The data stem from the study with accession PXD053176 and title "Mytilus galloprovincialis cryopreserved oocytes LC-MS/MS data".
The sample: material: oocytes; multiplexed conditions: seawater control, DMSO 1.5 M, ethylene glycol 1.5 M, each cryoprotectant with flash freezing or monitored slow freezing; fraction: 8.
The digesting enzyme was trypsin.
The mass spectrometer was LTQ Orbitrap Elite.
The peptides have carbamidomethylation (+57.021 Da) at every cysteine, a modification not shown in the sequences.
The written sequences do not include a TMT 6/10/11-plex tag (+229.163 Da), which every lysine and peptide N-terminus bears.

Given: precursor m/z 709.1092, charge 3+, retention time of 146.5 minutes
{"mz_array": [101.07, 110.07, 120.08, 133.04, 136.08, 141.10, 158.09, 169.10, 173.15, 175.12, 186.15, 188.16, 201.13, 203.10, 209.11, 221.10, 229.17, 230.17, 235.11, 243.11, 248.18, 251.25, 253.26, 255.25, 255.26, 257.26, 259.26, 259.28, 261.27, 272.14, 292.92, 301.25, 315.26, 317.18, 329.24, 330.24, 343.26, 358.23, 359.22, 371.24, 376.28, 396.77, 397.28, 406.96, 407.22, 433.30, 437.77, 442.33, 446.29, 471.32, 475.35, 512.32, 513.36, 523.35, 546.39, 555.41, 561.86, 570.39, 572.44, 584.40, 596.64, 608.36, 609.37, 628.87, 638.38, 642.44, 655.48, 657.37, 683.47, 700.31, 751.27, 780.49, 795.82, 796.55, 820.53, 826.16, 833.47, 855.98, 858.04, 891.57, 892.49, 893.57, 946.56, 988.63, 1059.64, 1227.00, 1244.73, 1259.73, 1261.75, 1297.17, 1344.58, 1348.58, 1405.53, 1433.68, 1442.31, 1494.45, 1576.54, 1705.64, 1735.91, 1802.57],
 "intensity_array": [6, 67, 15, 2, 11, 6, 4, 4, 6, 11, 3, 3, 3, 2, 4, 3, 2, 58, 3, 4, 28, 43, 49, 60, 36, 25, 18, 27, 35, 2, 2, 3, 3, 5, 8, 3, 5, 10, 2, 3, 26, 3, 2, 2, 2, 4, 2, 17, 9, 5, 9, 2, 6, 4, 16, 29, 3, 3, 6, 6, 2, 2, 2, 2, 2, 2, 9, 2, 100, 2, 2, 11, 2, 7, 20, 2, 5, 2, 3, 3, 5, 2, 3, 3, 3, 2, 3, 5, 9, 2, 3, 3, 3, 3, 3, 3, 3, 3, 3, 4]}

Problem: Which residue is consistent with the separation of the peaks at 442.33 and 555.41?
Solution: Taking the difference yields 113.08, in agreement with leucine or isoleucine (L/I), residue mass 113.08.

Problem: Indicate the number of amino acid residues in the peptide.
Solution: Residues: 15.

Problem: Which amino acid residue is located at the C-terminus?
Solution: That is lysine (K).

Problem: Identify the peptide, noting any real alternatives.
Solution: {"VLLQHAVNQLAYAVK": 0.99}

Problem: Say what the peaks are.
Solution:
376.28 → y(1)
475.35 → y(2)
546.39 → y(3)
780.49 → y(5)
893.57 → y(6)
329.24 → b(1)
442.33 → b(2)
555.41 → b(3)
683.47 → b(4)
820.53 → b(5)
891.57 → b(6)
446.29 → b(6)^2+
437.77 → b(6)-NH3^2+
608.36 → b(9)-NH3^2+
301.25 → a(1)
655.48 → a(4)
101.07 → immonium Q
110.07 → immonium H
136.08 → immonium Y
230.17 → whole tag